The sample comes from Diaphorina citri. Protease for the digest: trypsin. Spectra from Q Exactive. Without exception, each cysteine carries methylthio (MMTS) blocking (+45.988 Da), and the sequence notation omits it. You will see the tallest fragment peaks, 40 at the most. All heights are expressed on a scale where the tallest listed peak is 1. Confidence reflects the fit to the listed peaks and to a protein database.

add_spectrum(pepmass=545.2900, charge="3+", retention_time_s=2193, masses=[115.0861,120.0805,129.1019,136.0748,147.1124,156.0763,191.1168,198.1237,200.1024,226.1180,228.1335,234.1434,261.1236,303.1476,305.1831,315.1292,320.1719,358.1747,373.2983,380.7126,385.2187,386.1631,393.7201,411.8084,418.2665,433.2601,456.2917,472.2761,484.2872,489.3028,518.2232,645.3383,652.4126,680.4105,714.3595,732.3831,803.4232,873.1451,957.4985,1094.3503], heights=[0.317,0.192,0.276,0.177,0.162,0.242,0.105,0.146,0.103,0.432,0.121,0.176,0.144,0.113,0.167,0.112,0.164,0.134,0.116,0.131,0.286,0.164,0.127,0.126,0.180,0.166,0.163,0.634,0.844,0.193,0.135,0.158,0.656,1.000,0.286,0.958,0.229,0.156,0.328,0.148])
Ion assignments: 147.1124 is y(1)+ +K, 234.1434 is y(2)+ +S, 305.1831 is y(3)+ +A, 418.2665 is y(4)+ +I, 489.3028 is y(5)+ +A, 803.4232 is y(8)+ +DAQ, 320.1719 is b(2)+ +YR, 433.2601 is b(3)+ +I, 645.3383 is b(5)+ +PD, 129.1019 is y(1)-H2O+, 472.2761 is y(5)-NH3+, 303.1476 is b(2)-NH3+, 714.3595 is b(6)-H2O+, 358.1747 is b(6)-NH3++, 315.1292 is int. DAQ, 136.0748 is immonium Y
Match: YRIPDSVDAQAIASK [confident]
Modified residues: none; Chemical formula: C71H116N20O24; Mass error: +0.6 ppm; Intensity explained: 32%; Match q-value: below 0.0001; Species: Diaphorina citri; Order taken from the database: Y1-R2, P4-D5, S6-V7, D8-Q10